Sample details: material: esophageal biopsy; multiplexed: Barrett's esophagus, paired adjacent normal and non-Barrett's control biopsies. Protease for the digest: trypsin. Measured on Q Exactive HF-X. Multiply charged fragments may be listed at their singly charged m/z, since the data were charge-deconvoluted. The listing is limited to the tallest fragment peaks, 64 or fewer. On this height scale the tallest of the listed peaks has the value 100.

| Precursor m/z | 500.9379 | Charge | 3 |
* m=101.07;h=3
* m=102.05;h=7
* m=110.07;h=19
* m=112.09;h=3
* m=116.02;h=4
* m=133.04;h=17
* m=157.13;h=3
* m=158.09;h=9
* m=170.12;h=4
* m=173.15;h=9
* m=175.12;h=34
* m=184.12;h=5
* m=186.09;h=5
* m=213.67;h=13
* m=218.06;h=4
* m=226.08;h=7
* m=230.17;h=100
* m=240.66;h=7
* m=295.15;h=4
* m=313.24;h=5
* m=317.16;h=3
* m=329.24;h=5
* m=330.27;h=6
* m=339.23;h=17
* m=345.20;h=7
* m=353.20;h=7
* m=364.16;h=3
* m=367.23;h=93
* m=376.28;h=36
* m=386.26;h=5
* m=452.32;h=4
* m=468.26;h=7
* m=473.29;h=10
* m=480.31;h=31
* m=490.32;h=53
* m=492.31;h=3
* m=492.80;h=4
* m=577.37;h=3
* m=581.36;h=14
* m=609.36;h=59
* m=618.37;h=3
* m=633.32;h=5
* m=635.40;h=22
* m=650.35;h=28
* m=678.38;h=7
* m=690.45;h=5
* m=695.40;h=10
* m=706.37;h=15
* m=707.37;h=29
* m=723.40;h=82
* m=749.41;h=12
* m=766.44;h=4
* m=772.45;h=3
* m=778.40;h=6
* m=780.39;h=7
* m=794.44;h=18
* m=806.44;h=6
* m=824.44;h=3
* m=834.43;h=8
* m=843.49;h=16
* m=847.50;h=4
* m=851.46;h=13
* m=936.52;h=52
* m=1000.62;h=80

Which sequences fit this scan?
* [TMT6plex]-HLENAGC[Carbamidomethyl]NK[TMT6plex] (99%)

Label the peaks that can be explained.
intact tag 230.17 | b1 367.23 | b4 723.40 | b3 609.36 | y2 490.32 | y1 376.28 | b2 480.31 | y4 707.37 | y3 650.35 | imm H 110.07 | b5 794.44 | imm C(cam) 133.04 | a1 339.23 | b4-NH3 706.37 | a3 581.36 | b6 851.46 | y2-NH3 473.29 | a4 695.40 | internal NA-CO 158.09 | b6-NH3 834.43 | b2++ 240.66 | b4-H2O++ 353.20 | imm E 102.05 | b1++ 184.12 | internal NA 186.09 | y3-NH3 633.32 | internal GC[Carbamidomethyl] 218.06 | a5 766.44 | a2 452.32 | y3-NH3++ 317.16

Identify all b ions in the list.
b1, b2, b3, b4, b5 and b6.

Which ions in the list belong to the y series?
y1, y2, y3 and y4.

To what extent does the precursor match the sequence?
theoretical_mz=500.9380; error=-0.1 ppm.

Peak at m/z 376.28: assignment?
The peak at m/z 376.28 is y1: the last residue (K), charge 1+.